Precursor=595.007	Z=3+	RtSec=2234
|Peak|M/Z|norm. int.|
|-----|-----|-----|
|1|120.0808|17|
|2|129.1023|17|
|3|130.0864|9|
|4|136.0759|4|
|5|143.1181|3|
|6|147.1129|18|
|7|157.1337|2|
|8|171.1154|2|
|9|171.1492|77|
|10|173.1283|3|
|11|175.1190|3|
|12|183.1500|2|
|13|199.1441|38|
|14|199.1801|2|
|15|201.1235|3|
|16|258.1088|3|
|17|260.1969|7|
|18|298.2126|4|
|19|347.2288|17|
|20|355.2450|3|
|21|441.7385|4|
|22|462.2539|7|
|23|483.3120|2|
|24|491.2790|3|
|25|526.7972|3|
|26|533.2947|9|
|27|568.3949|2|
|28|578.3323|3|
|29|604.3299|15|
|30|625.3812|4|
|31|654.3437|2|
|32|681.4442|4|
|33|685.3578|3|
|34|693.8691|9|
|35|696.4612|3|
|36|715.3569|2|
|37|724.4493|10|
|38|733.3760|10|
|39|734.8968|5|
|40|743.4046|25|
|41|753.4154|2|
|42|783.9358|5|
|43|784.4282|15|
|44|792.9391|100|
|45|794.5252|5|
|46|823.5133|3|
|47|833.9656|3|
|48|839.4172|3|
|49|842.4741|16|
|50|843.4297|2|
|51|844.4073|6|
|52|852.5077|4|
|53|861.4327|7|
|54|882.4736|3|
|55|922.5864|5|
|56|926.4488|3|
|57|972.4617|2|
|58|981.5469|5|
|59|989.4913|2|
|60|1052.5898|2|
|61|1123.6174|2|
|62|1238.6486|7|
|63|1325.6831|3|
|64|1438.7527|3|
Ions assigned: 147.1129 is y1 +K, 260.1969 is y2 +L, 347.2288 is y3 +S, 462.2539 is y4 +D, 533.2947 is y5 +A, 604.3299 is y6 +A, 733.3760 is y7 +E, 861.4327 is y8 +Q, 989.4913 is y9 +Q, 693.8691 is y12 2+ +RQL, 743.4046 is y13 2+ +V, 792.9391 is y14 2+ +V, 842.4741 is y15 2+ +V, 199.1441 is b2 +VV, 298.2126 is b3 +V, 681.4442 is b6 +VRQ, 794.5252 is b7 +L, 922.5864 is b8 +Q, 129.1023 is y1-H2O, 130.0864 is y1-NH3, 715.3569 is y7-H2O, 844.4073 is y8-NH3, 972.4617 is y9-NH3, 685.3578 is y12-NH3 2+, 734.8968 is y13-NH3 2+, 783.9358 is y14-H2O 2+, 784.4282 is y14-NH3 2+, 833.9656 is y15-NH3 2+, 171.1492 is a2, 173.1283 is internal SL-CO, 201.1235 is internal SL, 258.1088 is internal QE, 355.2450 is internal VVR
Proposed peptide: VVVVRQLQQEAADSLK
Assignment confidence: very strong
Modified residues: none | Formula: C77H135N23O25 | Explained intensity: 80% | Bonds covered: 14 of 15 | Residues whose order the peaks leave open: R5-Q6

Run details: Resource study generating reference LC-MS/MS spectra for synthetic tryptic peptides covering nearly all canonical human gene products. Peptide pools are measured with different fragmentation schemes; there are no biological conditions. Sample conditions: run type: standard. Which fragmentation method? HCD. Material: synthetic peptides.